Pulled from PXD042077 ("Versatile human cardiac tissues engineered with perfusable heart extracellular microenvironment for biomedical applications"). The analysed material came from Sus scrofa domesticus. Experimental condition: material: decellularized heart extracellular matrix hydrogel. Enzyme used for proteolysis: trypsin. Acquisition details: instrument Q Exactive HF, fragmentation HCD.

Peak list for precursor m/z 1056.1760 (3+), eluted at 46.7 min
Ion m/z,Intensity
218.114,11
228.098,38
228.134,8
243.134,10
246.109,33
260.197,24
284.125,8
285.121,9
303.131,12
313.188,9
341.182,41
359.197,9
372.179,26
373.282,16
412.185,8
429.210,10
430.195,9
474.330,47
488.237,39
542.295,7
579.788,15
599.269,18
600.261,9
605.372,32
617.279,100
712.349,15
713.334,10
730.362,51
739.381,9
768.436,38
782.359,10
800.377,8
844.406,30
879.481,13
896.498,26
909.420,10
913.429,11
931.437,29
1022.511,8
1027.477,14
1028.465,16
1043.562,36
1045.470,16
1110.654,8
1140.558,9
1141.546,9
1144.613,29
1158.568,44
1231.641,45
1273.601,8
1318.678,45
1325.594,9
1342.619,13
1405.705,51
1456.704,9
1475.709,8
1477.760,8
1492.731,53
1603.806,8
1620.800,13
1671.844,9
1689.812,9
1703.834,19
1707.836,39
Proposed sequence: (cam)-TSIEELNSNIDSVSQSSSSTFQYMTLLK, moderate
Measured neutral mass: 3165.506 Da
Fragment matches: 260.197 (y2); 373.282 (y3); 474.330 (y4); 605.372 (y5); 768.436 (y6); 896.498 (y7); 1043.562 (y8); 1144.613 (y9); 1231.641 (y10); 1318.678 (y11); 1405.705 (y12); 1492.731 (y13); 1620.800 (y14); 1707.836 (y15); 246.109 (b2); 359.197 (b3); 488.237 (b4); 617.279 (b5); 730.362 (b6); 844.406 (b7); 931.437 (b8); 1045.470 (b9); 1158.568 (b10); 1273.601 (b11); 1475.709 (y13-17); 1689.812 (y15-18); 228.098 (b2-18); 341.182 (b3-18); 599.269 (b5-18); 712.349 (b6-18); 913.429 (b8-18); 1027.477 (b9-18); 1028.465 (b9-17); 1140.558 (b10-18); 1141.546 (b10-17); 1342.619 (b12-18); 218.114 (a2); 228.134 (LN internal); 243.134 (IE internal); 285.121 (SQS-18 internal); 303.131 (SQS internal); 372.179 (IEE internal); 429.210 (LNSN internal); 430.195 (SNID internal)